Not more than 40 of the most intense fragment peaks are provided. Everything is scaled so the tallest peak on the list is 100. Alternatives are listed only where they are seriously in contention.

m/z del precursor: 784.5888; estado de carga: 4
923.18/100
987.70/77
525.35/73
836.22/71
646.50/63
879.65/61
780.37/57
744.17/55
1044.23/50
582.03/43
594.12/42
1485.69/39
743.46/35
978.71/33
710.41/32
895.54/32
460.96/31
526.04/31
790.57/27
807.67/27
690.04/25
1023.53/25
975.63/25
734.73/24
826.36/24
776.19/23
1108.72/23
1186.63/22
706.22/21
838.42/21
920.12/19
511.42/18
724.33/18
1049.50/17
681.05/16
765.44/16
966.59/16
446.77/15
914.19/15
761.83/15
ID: AEDHGDASHELESSGGAPSDYGQKFLC(cam)DR (99%)
Theoretical neutral mass: 3134.3272 Da
Cleavages seen: 14 of 28
Protein: Microtubule-associated protein 1A isoform X1 (MAP1A, A0ABM5EWX5)
Protein positions: 2692-2720
Observed mass: 3134.326 Da
Residues whose order the peaks leave open: A1-H9, P18-D20, F25-R29
Explained peaks: 460.96 is b9++ | 525.35 is b10++ | 582.03 is b11++ | 594.12 is y9++ | 646.50 is b12++ | 690.04 is b13++ | 710.41 is y5 | 724.33 is b14-H2O++ or b22+++ | 743.46 is y12++ | 761.83 is b15++ | 765.44 is b8-H2O | 780.37 is precursor-H2O++++ | 790.57 is b16++ | 807.67 is y14++ | 836.22 is y15++ | 838.42 is y6 | 879.65 is y16++ | 914.19 is y17-H2O++ | 923.18 is y17++ | 966.59 is y7 | 975.63 is b20++ | 987.70 is y18++ | 1023.53 is y8 | 1044.23 is y19++ | 1049.50 is b10 | 1108.72 is y20++ | 1186.63 is y9 | 1485.69 is y12

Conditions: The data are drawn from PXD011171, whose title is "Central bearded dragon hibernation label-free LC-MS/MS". The sample analysed here came from Pogona vitticeps. The protein sample was treated with trypsin for digestion. The experiment used Orbitrap Fusion Lumos as its mass spectrometer. MS2 resolution: low (0.5 m/z tolerance).